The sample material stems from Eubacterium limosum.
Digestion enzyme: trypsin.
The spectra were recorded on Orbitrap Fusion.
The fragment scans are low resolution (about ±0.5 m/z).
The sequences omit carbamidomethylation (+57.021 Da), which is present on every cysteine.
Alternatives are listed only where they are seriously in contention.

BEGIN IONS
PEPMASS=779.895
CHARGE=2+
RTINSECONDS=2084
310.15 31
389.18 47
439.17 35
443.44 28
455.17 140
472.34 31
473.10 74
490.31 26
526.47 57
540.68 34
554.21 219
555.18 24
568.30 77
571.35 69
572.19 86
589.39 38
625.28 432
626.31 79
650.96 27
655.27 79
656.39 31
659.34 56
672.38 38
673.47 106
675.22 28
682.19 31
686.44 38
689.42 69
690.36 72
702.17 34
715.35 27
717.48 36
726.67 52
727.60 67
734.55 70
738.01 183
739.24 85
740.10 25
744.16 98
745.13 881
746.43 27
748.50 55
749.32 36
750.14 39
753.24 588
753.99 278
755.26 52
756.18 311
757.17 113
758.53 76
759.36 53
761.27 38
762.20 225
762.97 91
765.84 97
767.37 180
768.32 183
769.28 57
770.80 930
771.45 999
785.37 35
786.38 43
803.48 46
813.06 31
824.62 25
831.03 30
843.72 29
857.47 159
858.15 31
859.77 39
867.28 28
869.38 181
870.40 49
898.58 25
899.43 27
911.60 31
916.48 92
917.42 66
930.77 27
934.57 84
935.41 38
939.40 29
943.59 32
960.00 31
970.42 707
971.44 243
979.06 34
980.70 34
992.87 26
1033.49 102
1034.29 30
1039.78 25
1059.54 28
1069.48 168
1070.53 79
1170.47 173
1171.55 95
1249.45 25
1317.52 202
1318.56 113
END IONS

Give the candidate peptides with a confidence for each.
QLFTVTLMGEEYK
Estimated probability: 99%

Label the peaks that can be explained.
310.15 (y2); 389.18 (b3); 439.17 (y3); 490.31 (b4); 568.30 (y4); 571.35 (b5-H2O); 572.19 (b5-NH3); 589.39 (b5); 625.28 (y5); 626.31 (y5 isotope); 672.38 (b6-H2O); 690.36 (b6); 756.18 (y6); 757.17 (y6 isotope); 770.80 (parent-H2O++); 785.37 (b7-H2O); 786.38 (b7-NH3); 803.48 (b7); 869.38 (y7); 870.40 (y7 isotope); 916.48 (b8-H2O); 934.57 (b8); 935.41 (b8 isotope); 970.42 (y8); 971.44 (y8 isotope); 1069.48 (y9); 1070.53 (y9 isotope); 1170.47 (y10); 1171.55 (y10 isotope); 1317.52 (y11); 1318.56 (y11 isotope)

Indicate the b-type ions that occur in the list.
b3, b4, b5, b6, b7 and b8.

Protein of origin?
DUF3786 domain-containing protein (B2M23_08380, A0AAC9QTW6), residues 48 to 60 (other genes whose proteins hold it: 1).

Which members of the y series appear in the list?
y2, y3, y4, y5, y6, y7, y8, y9, y10 and y11.